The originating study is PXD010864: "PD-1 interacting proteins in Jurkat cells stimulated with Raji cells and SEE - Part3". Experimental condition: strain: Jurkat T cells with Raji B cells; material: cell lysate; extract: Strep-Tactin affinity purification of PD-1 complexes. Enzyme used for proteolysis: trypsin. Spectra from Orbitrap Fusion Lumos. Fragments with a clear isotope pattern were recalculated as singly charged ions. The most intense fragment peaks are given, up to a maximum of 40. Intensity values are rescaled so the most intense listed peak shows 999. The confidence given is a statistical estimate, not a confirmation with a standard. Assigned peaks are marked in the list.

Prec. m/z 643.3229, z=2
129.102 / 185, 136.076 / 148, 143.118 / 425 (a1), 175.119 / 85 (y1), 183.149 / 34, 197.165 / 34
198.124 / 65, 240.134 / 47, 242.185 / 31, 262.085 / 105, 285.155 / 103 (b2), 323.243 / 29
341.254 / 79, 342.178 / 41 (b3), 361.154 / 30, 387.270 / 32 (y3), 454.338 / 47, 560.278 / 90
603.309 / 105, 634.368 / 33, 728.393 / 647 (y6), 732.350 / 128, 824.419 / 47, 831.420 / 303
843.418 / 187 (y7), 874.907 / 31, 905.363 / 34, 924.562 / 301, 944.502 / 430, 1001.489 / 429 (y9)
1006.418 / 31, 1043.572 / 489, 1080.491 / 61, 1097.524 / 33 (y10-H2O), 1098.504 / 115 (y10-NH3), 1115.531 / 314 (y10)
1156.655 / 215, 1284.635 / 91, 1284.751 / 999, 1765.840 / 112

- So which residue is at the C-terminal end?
  Arginine (R)

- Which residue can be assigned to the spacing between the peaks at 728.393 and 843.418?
  Taking the difference yields 115.025, in agreement with aspartate (D), residue mass 115.027.

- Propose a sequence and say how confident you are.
  (cam)-LNGTDPEDVIR 85%; or anything else 15%

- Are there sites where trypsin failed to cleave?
  None present.